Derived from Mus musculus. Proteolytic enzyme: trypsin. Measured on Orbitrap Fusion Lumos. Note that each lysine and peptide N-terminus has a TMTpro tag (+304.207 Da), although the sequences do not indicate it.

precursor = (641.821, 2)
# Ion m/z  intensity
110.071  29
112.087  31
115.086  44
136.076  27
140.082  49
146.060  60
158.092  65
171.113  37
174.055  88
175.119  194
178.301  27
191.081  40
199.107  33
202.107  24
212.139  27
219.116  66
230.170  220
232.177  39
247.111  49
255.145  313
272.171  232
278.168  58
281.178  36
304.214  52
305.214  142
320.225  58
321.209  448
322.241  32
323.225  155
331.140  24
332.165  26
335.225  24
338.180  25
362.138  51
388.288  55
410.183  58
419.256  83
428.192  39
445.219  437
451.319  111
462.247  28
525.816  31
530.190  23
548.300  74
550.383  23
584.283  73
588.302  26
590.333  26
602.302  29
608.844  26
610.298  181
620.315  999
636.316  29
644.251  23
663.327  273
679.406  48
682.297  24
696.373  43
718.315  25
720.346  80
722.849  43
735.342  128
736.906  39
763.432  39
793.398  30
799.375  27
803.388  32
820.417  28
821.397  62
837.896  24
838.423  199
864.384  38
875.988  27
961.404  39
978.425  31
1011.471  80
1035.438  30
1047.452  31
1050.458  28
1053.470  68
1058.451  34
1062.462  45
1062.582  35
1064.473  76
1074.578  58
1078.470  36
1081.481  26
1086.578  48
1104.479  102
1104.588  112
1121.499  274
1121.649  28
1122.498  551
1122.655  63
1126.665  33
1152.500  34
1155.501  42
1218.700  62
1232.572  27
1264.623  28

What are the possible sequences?
NEDGTW(+3.99)PR, probable

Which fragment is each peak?
mz,ion
175.119,y1
272.171,y2
462.247,y3
620.315,y5
735.342,y6
864.384,y7
419.256,b1
548.300,b2
663.327,b3
720.346,b4
821.397,b5
1011.471,b6
158.092,y1-NH3
255.145,y2-NH3
445.219,y3-NH3
602.302,y5-H2O
718.315,y6-NH3
803.388,b5-H2O
793.398,a5
112.087,immonium R-NH3
305.214,intact tag

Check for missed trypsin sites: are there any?
Zero missed sites.

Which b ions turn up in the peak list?
b1, b2, b3, b4, b5 and b6.

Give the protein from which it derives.
Ubiquitin carboxyl-terminal hydrolase 4 (Usp4, P35123), residues 219 to 226; number of other genes with the same peptide: 1.

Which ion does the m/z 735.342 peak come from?
m/z 735.342 is labelled y6, which refers to the last 6 residues (DGTWPR), charge 1+.